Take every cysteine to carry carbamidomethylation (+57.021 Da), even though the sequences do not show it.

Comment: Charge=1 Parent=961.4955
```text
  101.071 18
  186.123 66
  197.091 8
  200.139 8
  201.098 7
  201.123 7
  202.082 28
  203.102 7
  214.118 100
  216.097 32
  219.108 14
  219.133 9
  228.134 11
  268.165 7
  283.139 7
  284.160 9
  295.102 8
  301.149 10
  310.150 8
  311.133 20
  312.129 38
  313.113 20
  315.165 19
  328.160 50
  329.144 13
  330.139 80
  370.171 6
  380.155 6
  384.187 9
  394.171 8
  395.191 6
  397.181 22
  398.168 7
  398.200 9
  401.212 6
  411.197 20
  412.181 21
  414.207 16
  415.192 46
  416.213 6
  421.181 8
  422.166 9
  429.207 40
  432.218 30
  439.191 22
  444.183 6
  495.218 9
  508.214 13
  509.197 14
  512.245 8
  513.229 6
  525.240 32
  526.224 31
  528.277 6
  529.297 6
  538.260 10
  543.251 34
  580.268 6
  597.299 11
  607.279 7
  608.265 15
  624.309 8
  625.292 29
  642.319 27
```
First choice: NVNSQVTTV - 99%
Modifications: none
Calculated monoisotopic mass: 960.4876 Da
Precursor mass error: +0.6 ppm
Matched intensity: 59%
Bond coverage: 6 of 8
Protein: Palmitoyl-protein thioesterase 1 (PPT1, P50897)
Location: 87-95
Precursor neutral mass: 960.488 Da
Stretches of unproven order: N1-V2, T8-V9
Marked peaks: 101.071 immonium Q, 186.123 a2+, 201.123 y2-H2O+, 214.118 b2+, 219.133 y2+, 283.139 internal-VNS-H2O, 301.149 internal-VNS, 312.129 internal-NSQ-H2O, 315.165 internal-SQV, 328.160 b3+, 330.139 internal-NSQ, 397.181 b4-H2O+, 398.168 b4-NH3+, 415.192 b4+, 416.213 internal-SQVT, 429.207 internal-VNSQ, 525.240 b5-H2O+, 526.224 b5-NH3+, 529.297 y5-H2O+, 543.251 b5+, 624.309 b6-H2O+, 625.292 b6-NH3+, 642.319 b6+

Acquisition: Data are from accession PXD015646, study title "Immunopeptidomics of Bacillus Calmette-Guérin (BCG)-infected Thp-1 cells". Sample conditions: organism: Homo sapiens infected with Mycobacterium bovis BCG; strain: THP-1; material: macrophage-like cells (PMA-differentiated); treatment: infection with BCG-GFP; extract: HLA class I-bound peptides (W6/32 immunoprecipitation); fraction: pooled odd HPLC fractions. No protease digestion was performed before the peptides were measured. Spectra were acquired on Orbitrap Fusion Lumos.